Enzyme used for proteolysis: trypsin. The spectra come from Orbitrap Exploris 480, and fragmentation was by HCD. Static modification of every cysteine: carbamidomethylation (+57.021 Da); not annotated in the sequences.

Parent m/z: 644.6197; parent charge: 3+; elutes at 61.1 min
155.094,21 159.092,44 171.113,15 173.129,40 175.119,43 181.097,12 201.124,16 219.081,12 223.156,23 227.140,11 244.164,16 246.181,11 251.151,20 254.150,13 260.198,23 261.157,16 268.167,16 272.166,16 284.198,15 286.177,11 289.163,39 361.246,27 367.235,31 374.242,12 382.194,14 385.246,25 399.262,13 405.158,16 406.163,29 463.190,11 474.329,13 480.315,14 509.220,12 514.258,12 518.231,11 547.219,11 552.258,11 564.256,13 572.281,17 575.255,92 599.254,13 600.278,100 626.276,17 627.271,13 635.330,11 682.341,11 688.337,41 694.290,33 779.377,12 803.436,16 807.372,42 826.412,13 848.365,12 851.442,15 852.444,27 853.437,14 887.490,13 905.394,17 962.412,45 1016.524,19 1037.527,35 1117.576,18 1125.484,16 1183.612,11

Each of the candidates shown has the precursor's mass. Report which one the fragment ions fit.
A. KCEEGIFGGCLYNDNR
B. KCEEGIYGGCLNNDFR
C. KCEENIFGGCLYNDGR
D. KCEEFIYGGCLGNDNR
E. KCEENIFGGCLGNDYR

D, which is KCEEFIYGGCLGNDNR. Matched fragment ions of the b and y series: 5 for A, 2 for B, 3 for C, 12 for D and 3 for E.

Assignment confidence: very strong
Peak identities: 175.119 y1, 289.163 y2, 518.231 y4, 575.255 y5, 688.337 y6, 848.365 y7, 905.394 y8, 962.412 y9, 1125.484 y10, 547.219 b4, 694.290 b5, 807.372 b6, 779.377 a6, 406.163 EEF internal